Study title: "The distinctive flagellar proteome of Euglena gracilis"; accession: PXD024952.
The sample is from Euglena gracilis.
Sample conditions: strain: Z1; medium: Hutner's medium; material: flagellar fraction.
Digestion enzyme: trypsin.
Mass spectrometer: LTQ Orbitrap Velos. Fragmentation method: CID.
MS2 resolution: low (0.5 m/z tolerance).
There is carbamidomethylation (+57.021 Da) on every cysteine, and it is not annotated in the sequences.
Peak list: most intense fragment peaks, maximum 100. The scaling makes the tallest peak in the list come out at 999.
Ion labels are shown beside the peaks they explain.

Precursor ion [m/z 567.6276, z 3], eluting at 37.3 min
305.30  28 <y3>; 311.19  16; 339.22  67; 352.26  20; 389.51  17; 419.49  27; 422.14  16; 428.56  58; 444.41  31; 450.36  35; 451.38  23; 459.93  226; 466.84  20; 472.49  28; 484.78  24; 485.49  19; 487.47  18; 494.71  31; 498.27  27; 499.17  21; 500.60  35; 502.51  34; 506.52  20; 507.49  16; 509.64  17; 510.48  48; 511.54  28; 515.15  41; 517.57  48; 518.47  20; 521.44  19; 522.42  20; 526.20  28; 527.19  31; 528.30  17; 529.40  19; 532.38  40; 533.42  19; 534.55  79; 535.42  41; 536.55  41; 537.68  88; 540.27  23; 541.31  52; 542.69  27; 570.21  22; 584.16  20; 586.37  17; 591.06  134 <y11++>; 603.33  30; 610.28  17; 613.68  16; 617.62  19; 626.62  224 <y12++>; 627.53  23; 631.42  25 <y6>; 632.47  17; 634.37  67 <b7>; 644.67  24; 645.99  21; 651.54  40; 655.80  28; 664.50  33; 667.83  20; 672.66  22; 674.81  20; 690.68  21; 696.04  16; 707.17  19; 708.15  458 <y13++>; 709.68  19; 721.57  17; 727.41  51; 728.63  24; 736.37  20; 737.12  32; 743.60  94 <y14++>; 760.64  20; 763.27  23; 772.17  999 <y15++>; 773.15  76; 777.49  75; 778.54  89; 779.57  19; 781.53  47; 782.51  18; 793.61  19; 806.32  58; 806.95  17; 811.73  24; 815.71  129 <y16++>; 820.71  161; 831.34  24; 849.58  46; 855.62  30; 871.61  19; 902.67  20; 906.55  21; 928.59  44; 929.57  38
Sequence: ASGAYAIVISHNPDTGK
Match confidence: 99%
Chemical formula: C74H117N21O25
Theoretical neutral mass: 1699.8529 Da
Error: +4.7 ppm
Intensity explained: 41%
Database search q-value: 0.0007
Protein: 60S large subunit ribosomal protein uL2 (A0A7L5NWP8)
Position in protein: 129-145
Measured neutral mass: 1699.861 Da
Order taken from the database: V8-H11, N12-D14, T15-K17